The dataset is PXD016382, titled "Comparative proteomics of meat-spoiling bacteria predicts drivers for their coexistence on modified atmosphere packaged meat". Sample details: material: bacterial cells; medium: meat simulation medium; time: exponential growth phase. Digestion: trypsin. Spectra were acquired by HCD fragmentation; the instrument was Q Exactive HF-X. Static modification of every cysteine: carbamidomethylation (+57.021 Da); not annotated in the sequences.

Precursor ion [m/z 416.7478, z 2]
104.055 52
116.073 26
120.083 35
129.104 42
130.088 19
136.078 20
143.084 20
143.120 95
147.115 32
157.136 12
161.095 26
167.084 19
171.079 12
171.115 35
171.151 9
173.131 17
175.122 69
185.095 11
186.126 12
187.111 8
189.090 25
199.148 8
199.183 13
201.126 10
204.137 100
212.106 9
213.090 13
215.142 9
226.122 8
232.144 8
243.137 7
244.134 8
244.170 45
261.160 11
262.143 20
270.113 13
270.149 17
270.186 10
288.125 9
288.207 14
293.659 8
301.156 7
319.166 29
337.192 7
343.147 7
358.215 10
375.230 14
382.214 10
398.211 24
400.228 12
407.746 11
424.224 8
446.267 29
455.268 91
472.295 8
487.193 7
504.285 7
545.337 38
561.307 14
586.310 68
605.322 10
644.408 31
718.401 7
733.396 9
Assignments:
ion	m/z
y(1)	147.115
y(2)	262.143
y(3)	375.230
y(4)	446.267
y(5)	545.337
y(6)	644.408
b(2)	189.090
y(1)-H2O	129.104
y(1)-NH3	130.088
y(2)-H2O	244.134
b(2)-H2O	171.079
b(3)-H2O	270.149
a(2)	161.095
precursor-H2O^2	407.746
ID: STVVALDK (prob. 99%)
Mods: none | Precursor neutral mass: 831.481 Da | Order not fixed by the main ion series: S1-T2